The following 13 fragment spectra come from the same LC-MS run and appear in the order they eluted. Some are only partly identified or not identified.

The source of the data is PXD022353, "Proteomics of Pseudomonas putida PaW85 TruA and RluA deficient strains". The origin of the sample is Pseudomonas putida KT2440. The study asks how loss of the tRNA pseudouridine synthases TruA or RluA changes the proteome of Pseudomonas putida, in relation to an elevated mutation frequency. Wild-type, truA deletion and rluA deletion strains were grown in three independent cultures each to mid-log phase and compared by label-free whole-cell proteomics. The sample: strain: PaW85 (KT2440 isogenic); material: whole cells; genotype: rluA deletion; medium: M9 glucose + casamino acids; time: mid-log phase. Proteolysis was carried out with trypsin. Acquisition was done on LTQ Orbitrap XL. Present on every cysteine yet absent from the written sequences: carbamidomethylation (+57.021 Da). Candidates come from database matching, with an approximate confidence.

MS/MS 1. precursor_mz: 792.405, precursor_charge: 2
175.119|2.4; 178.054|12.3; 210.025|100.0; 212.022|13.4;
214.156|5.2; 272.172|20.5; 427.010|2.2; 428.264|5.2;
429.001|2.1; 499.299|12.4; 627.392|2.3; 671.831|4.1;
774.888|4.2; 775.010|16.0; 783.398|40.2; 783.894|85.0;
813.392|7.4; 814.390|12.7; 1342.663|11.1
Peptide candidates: {"QLNDDELEKAGVPR": 0.90}
Calculated mass: 1582.7951 Da
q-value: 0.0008
Observed mass: 1582.795 Da
Peak annotations:
175.119 y1+
272.172 y2+
428.264 y4+
499.299 y5+
627.392 y6+
1342.663 y12+
671.831 y12++
214.156 a2+
783.398 prec-H2O++
783.894 prec-NH3++

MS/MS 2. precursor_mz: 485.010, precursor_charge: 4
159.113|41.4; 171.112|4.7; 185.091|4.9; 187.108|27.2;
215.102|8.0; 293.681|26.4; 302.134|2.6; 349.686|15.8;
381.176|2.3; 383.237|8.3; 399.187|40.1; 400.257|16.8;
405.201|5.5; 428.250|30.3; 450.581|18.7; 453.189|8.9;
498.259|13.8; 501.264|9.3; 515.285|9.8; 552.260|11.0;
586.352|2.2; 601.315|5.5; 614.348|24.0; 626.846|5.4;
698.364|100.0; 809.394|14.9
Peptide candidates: {"SVKEGLPSVDVQPSMHVK": 0.90}
Calculated mass: 1936.0088 Da
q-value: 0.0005
Observed mass: 1936.011 Da
Peak annotations:
383.237 y3+
601.315 y5+
698.364 y6+
349.686 y6++
187.108 b2+
501.264 b5+
614.348 b6+
809.394 y7-NH3+
405.201 y7-NH3++
498.259 b10-NH3++
159.113 a2+
586.352 a6+
171.112 internal GL
185.091 internal PS
215.102 internal VD
302.134 internal SVD
399.187 internal PSVD
428.250 internal KEGL
453.189 internal PSMH
552.260 internal PSMHV

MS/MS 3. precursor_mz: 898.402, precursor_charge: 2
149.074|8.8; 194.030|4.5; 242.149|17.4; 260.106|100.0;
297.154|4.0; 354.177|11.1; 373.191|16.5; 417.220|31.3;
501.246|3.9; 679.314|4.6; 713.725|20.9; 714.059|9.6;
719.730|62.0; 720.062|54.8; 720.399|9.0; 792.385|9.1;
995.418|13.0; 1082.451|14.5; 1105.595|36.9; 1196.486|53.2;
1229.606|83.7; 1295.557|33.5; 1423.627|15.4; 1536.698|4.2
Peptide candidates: {"MQIQVNSSNDFDGNAR": 0.99}
Calculated mass: 1794.7955 Da
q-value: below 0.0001
Observed mass: 1794.789 Da
Peak annotations:
417.220 y4+
679.314 y6+
995.418 y9+
1082.451 y10+
1196.486 y11+
1295.557 y12+
1423.627 y13+
1536.698 y14+
260.106 b2+
373.191 b3+
501.246 b4+
242.149 internal QI

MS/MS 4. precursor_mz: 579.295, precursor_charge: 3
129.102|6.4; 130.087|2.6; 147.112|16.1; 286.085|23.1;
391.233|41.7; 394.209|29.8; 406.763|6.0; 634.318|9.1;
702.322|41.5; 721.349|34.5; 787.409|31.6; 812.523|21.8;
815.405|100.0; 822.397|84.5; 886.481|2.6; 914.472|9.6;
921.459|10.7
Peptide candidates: {"LMRDEGLVTSNEPFK": 0.99}
Calculated mass: 1734.8611 Da
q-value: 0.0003
Observed mass: 1734.863 Da
Peak annotations:
147.112 y1+
391.233 y3+
634.318 y5+
721.349 y6+
822.397 y7+
921.459 y8+
702.322 b6+
815.405 b7+
914.472 b8+
129.102 y1-H2O+
130.087 y1-NH3+
787.409 a7+
886.481 a8+

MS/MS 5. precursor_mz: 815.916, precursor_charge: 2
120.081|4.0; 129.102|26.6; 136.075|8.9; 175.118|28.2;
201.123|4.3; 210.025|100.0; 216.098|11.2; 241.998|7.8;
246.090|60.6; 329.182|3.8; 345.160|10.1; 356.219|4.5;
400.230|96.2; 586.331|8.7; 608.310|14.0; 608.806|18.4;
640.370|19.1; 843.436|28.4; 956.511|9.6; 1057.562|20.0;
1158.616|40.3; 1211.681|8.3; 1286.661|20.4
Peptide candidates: {"MNVQTTLEQSVPQR": 0.99}
Calculated mass: 1629.8145 Da
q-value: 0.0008
Observed mass: 1629.817 Da
Peak annotations:
175.118 y1+
400.230 y3+
586.331 y5+
843.436 y7+
956.511 y8+
1057.562 y9+
1158.616 y10+
1286.661 y11+
246.090 b2+
345.160 b3+
216.098 internal QS
329.182 internal VQT

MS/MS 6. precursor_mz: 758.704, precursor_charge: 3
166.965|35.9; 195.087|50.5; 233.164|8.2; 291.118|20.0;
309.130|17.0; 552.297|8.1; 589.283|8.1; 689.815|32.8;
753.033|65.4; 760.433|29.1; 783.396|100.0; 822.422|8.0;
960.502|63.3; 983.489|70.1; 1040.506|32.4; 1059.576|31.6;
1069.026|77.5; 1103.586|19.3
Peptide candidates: {"HGNPSRDWLNSNLGYVTTSR": 0.90}
Calculated mass: 2273.0937 Da
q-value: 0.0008
Observed mass: 2273.090 Da
Peak annotations:
783.396 y7+
983.489 y17++
1040.506 y18++
1069.026 y19++
195.087 b2+
309.130 b3+
589.283 b10++
689.815 b12++
291.118 b3-H2O+
753.033 prec-NH3+++

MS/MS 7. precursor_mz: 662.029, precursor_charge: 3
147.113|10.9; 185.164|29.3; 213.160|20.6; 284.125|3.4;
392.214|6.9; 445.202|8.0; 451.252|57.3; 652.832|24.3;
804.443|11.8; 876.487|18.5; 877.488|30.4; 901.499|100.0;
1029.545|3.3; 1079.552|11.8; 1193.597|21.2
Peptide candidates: {"VLAANLSTGQGAPGEILSASK": 0.90}
Calculated mass: 1983.0637 Da
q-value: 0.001
Observed mass: 1983.065 Da
Peak annotations:
147.113 y1+
392.214 y4+
804.443 y8+
901.499 y9+
451.252 y9++
213.160 b2+
185.164 a2+
284.125 internal PGE

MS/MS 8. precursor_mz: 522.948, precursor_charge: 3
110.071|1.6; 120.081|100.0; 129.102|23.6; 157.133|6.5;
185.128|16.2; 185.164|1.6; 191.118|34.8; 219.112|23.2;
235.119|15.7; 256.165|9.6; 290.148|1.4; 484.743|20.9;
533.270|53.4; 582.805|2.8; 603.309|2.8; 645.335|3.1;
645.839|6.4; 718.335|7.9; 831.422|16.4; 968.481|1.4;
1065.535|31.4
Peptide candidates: {"FAALVPHLDEELGR": 0.99}
Calculated mass: 1565.8202 Da
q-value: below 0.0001
Observed mass: 1565.822 Da
Peak annotations:
603.309 y5+
718.335 y6+
831.422 y7+
968.481 y8+
484.743 y8++
1065.535 y9+
533.270 y9++
582.805 y10++
219.112 b2+
290.148 b3+
191.118 a2+
157.133 internal AL-CO
185.128 internal AL
235.119 internal PH
256.165 internal AAL
110.071 Imm-H
120.081 Imm-F

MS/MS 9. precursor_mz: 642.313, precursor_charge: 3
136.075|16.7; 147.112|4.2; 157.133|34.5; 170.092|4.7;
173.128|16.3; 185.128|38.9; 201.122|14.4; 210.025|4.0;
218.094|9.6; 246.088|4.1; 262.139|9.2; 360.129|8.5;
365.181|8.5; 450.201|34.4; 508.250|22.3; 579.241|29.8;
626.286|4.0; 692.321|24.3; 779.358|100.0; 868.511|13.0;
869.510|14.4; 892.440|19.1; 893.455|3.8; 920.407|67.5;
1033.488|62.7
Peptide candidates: {"LADAHPAEDLLSLEGMDK": 0.99}
Calculated mass: 1923.9248 Da
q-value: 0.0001
Observed mass: 1923.917 Da
Peak annotations:
147.112 y1+
262.139 y2+
450.201 y4+
579.241 y5+
692.321 y6+
779.358 y7+
892.440 y8+
185.128 b2+
508.250 b5+
920.407 b9+
1033.488 b10+
157.133 a2+
173.128 internal LS-CO
201.122 internal LS

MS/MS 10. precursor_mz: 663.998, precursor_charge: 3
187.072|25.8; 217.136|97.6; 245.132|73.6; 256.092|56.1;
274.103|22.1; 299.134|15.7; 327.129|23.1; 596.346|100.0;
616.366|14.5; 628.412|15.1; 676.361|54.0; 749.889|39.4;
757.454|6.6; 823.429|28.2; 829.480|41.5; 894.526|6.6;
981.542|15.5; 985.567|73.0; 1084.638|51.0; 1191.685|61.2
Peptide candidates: {"ADSAFFCPLSHEGILAVR": 0.99}
Calculated mass: 1988.9778 Da
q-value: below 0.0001
Observed mass: 1988.972 Da
Peak annotations:
628.412 y6+
757.454 y7+
894.526 y8+
981.542 y9+
1191.685 y11+
596.346 y11++
676.361 y12++
749.889 y13++
823.429 y14++
187.072 b2+
274.103 b3+
256.092 b3-H2O+
327.129 b4-H2O+
Likely co-fragmented peptide: MLVGVNVLADAVK (2+, m/z 664.88): b2+ 245.132, y6+ 616.366, y8+ 829.480, y10+ 985.567, y11+ 1084.638

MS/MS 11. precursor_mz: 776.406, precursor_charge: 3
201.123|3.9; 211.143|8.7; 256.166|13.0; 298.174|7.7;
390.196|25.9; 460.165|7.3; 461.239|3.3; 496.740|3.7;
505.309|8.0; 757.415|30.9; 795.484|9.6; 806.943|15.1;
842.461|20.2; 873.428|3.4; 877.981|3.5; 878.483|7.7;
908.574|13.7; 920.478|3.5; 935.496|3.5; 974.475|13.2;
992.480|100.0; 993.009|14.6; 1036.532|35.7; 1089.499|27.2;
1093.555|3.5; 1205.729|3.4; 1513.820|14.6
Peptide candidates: {"AALSDDAAVGGLQLKLDDLAKGDA": 0.90}
Calculated mass: 2326.2016 Da
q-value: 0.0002
Observed mass: 2326.196 Da
Peak annotations:
390.196 y4+
461.239 y5+
1513.820 y15+
757.415 y15++
806.943 y16++
842.461 y17++
877.981 y18++
935.496 y19++
993.009 y20++
1036.532 y21++
256.166 b3+
201.123 internal LS

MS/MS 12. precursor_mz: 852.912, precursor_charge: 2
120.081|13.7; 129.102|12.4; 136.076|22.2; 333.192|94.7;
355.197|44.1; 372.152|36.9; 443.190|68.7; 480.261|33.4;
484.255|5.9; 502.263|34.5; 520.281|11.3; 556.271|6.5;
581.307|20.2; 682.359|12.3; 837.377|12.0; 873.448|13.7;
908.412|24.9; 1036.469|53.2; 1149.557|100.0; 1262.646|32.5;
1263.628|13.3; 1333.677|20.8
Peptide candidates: {"NEQAIIQAAEDEFAR": 0.90}
Calculated mass: 1703.8115 Da
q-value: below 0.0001
Observed mass: 1703.809 Da
Peak annotations:
837.377 y7+
908.412 y8+
1036.469 y9+
1149.557 y10+
1262.646 y11+
1333.677 y12+
372.152 b3+
443.190 b4+
556.271 b5+
120.081 Imm-F

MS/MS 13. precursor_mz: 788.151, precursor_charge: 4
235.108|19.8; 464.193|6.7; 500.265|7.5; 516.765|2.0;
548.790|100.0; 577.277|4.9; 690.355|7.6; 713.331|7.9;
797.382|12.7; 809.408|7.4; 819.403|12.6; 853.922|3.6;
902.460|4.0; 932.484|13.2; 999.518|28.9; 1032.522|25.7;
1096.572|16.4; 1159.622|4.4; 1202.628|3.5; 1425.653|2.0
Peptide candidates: {"AYLPVYGDLSEGAAHDLPALPPLGNLNTDR": 0.60}
Observed mass: 3148.575 Da
Peak annotations:
902.460 y8+
999.518 y9+
500.265 y9++
1096.572 y10+
548.790 y10++
235.108 b2+